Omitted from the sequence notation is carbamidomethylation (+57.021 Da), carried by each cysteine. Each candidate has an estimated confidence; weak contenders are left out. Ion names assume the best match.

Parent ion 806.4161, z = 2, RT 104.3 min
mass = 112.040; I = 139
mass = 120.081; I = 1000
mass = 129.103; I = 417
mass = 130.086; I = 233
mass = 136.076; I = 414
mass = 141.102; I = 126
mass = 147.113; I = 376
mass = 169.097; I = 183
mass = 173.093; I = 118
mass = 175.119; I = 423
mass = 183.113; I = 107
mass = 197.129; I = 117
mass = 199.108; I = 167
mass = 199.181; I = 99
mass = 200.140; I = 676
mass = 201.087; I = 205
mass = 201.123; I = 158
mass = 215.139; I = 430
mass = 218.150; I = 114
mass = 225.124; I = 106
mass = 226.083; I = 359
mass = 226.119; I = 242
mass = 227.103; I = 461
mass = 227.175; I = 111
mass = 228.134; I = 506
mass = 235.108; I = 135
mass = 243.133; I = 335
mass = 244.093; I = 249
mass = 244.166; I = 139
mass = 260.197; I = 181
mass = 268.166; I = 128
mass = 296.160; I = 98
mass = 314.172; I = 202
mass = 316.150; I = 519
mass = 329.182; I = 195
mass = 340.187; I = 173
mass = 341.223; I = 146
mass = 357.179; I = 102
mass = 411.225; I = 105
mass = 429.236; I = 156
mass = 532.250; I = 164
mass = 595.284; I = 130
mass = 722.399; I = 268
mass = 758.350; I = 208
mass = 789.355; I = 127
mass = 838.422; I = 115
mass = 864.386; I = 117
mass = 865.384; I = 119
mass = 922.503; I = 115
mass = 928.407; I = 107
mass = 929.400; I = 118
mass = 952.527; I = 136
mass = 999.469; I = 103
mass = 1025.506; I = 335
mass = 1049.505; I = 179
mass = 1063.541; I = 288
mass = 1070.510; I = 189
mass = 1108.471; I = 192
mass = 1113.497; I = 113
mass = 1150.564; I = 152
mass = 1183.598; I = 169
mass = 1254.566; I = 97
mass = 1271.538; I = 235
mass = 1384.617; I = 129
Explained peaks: 316.150 [b3], 129.103 [y1-18], 147.113 [y1], 130.086 [y1-17], 1070.510 [y10], 1183.598 [y11], 429.236 [b4], 411.225 [b4-18], 999.469 [y9]
Possible identities: {"SDLLLADTDLAEAHK": "80%", "SLDLLADTDLAEAHK": "10%"}

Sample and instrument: The study covers Caenorhabditis elegans and Homo sapiens. Protease used: trypsin. Instrument used: Q Exactive HF. Fragmentation used: HCD.